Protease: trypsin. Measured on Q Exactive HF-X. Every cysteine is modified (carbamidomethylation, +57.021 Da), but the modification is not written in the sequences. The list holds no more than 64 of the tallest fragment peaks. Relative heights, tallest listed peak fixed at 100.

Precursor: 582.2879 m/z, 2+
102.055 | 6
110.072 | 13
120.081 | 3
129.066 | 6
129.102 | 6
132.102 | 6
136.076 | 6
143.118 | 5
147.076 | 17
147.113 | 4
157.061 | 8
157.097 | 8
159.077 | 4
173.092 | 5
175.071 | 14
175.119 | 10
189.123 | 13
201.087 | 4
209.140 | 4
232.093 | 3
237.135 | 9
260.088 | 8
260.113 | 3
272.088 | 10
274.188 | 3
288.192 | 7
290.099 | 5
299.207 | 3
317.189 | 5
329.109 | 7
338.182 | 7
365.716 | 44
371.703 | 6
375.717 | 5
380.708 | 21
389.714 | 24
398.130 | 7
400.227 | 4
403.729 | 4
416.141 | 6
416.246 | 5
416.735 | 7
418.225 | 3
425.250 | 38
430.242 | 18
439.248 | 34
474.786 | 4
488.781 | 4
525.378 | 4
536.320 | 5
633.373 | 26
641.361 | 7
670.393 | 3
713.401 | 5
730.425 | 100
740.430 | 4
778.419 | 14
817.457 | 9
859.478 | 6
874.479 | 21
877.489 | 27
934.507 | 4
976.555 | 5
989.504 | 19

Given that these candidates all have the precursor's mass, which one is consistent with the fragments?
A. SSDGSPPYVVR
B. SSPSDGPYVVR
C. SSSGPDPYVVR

Answer: A

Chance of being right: 99%
Ion assignments: immonium Y (136.08); a2 (147.08); b2-H2O (157.06); b2 (175.07); y1 (175.12); int(SDG) (260.09); b3-H2O (272.09); y2 (274.19); b3 (290.10); y5^2+ (317.19); b4-H2O (329.11); y6^2+ (365.72); y7-H2O^2+ (400.23); b5-H2O (416.14); y4 (536.32); y5 (633.37); y6-NH3 (713.40); y6 (730.43); y7 (817.46); y8 (874.48); y9 (989.50)